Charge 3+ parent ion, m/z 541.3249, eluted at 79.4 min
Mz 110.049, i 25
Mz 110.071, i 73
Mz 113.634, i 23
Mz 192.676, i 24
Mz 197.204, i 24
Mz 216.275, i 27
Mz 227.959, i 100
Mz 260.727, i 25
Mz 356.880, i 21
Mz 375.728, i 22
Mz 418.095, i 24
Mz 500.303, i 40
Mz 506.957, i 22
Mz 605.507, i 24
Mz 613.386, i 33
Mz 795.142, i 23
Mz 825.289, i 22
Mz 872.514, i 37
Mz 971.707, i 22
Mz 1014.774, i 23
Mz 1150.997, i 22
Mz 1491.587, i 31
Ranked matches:
* (+229.16)-AQALHALLTLGER: probable, 90%
PTMs: a TMT 6/10/11-plex tag on the N-terminus | Molecular formula: C69[13C]4H125N20[15N]O20 | Precursor mass error: +0.9 ppm | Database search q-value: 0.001 | Species: Drosophila melanogaster | Precursor neutral mass: 1620.953 Da
Identified fragments: 110.071 = imm. H, 375.728 = b5^2, 500.303 = b3, 613.386 = b4, 872.514 = y8

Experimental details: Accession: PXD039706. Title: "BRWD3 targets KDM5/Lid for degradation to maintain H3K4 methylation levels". Species sampled: Drosophila melanogaster. Protease: trypsin. The measurements used Orbitrap Fusion as the mass spectrometer and HCD for fragmentation.